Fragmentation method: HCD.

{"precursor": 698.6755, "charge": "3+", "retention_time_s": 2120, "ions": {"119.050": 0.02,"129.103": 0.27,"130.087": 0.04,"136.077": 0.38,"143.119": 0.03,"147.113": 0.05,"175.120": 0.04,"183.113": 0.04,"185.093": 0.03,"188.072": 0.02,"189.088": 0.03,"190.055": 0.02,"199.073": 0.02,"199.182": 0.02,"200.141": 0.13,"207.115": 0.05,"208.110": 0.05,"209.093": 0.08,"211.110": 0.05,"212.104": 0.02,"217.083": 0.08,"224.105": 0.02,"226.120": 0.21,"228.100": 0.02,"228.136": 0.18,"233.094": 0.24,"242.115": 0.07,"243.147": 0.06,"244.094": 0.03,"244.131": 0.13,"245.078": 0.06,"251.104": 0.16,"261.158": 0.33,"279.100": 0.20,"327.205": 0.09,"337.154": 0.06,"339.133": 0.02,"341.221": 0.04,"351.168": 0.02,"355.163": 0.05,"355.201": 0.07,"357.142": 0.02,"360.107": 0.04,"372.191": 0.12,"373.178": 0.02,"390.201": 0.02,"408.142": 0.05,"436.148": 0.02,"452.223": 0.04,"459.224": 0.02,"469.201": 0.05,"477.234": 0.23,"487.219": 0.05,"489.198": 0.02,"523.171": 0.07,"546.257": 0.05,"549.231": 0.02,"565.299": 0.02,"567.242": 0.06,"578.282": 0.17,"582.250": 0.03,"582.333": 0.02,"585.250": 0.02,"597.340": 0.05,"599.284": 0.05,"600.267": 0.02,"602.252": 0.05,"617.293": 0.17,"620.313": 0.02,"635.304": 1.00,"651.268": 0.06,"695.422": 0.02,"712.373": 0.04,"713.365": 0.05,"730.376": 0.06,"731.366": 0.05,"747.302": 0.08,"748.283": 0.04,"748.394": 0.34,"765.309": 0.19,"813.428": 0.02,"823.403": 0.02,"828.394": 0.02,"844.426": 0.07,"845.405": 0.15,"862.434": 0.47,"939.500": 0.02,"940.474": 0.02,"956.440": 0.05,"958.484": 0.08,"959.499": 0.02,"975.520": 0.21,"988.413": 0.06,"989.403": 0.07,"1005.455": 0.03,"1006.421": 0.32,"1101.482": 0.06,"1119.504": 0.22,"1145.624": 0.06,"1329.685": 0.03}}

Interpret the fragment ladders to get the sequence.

The precursor ion at m/z 698.6755 carries charge 3+, so its neutral mass is 2093.005 Da.

With water plus a proton (19.018) as the starting point, the y ladder from the C-terminus reads:
y1 147.113: +128.095 = K
y2 261.158: +114.045 = N
y3 390.201: +129.043 = E
y4 477.234: +87.033 = S
y5 578.282: +101.048 = T
y6 635.304: +57.022 = G
y7 748.394: +113.090 = L/I
y8 862.434: +114.040 = N
y9 975.520: +113.086 = L/I
y11 1145.624: +170.104 = a gap that could be A + V, or G + L/I
Between the last y ion and the whole peptide (MH+): 948.39 = a stretch that the mass alone does not identify

b series from the N-terminal end, starting value H+ (1.007):
b2 279.100: +278.093 = a gap that could be D + Y, or F + M, or M + M(+15.99)
b3 408.142: +129.042 = E
b4 523.171: +115.029 = D
b5 651.268: +128.097 = K
b6 765.309: +114.041 = N
b(n) 1006.421: +241.112 = a stretch that the mass alone does not identify
b(n) 1119.504: +113.083 = L/I

Given the precursor mass, the b ion at 765.309 and the y ion at 1145.624 break bonds that are 184.09 apart: a gap that could be P + S
Given the precursor mass, the b ion at 1006.421 and the y ion at 1145.624 break bonds that are 57.03 apart: G

So far the sequence reads [278.093 Da]EDKN[184.09 Da]GLLNLGTSENK, with masses in place of the unread parts. L stands for leucine or isoleucine, which have the same mass.

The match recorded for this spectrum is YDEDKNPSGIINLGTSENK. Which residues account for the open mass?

278.093: YD, 278.090 by calculation
184.09: PS, 184.085 by calculation
The whole peptide comes to 2092.991 Da, against 2093.005 measured.

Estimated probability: 99%
Matched peaks:
| m/z | ion |
|---|---|
| 129.103 | y1-H2O |
| 130.087 | y1-NH3 |
| 136.077 | Y immonium |
| 147.113 | y1 |
| 185.093 | internal-PS |
| 189.088 | internal-TS |
| 199.073 | internal-SE-H2O |
| 200.141 | internal-IN-CO |
| 212.104 | internal-NP |
| 217.083 | internal-SE |
| 224.105 | internal-PSG-H2O |
| 228.136 | internal-IN |
| 242.115 | internal-PSG |
| 243.147 | y2-H2O |
| 244.094 | internal-EN |
| 244.131 | y2-NH3 |
| 245.078 | internal-DE |
| 251.104 | a2 |
| 261.158 | y2 |
| 279.100 | b2 |
| 341.221 | internal-IIN |
| 355.201 | internal-PSGI |
| 360.107 | internal-DED |
| 372.191 | y3-H2O |
| 373.178 | y3-NH3 |
| 390.201 | y3 |
| 408.142 | b3 |
| 459.224 | y4-H2O |
| 477.234 | y4 |
| 487.219 | internal-EDKN |
| 523.171 | b4 |
| 578.282 | y5 |
| 582.333 | internal-PSGIIN |
| 617.293 | y6-H2O |
| 635.304 | y6 |
| 651.268 | b5 |
| 730.376 | y7-H2O |
| 731.366 | y7-NH3 |
| 747.302 | b6-H2O |
| 748.283 | b6-NH3 |
| 748.394 | y7 |
| 765.309 | b6 |
| 844.426 | y8-H2O |
| 845.405 | y8-NH3 |
| 862.434 | y8 |
| 958.484 | y9-NH3 |
| 975.520 | y9 |
| 988.413 | b9-H2O |
| 989.403 | b9-NH3 |
| 1006.421 | b9 |
| 1101.482 | b10-H2O |
| 1119.504 | b10 |
| 1145.624 | y11 |